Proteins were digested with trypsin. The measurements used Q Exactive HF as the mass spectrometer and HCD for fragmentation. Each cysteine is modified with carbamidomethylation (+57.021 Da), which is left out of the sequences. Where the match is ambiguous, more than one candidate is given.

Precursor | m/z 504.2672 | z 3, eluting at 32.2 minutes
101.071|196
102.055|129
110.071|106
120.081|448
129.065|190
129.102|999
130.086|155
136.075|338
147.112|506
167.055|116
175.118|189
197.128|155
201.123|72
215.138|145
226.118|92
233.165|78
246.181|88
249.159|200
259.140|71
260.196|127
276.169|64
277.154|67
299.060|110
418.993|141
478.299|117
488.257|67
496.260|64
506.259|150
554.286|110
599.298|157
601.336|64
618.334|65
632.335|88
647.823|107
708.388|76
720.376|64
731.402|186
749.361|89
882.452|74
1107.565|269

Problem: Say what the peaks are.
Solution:
mz,ion
147.112,y(1) +K
260.196,y(2) +I
478.299,y(4) +FA
708.388,y(6) +TE
882.452,y(8) +SS
1107.565,y(10) +PQ
554.286,y(10)^2+
618.334,y(11)^2+ +K
720.376,y(13)^2+ +GF
129.065,b(2) +AG
129.102,y(1)-H2O
130.086,y(1)-NH3
101.071,a(2)
102.055,immonium E
120.081,immonium F

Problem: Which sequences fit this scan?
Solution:
1. AGFKPQSSTEFAIK (99%)

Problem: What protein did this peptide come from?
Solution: Nuclear pore complex protein Nup214-like isoform X1 (LOC116300325, A0A6P8I8Y9, Actinia tenebrosa), residues 1502 to 1515.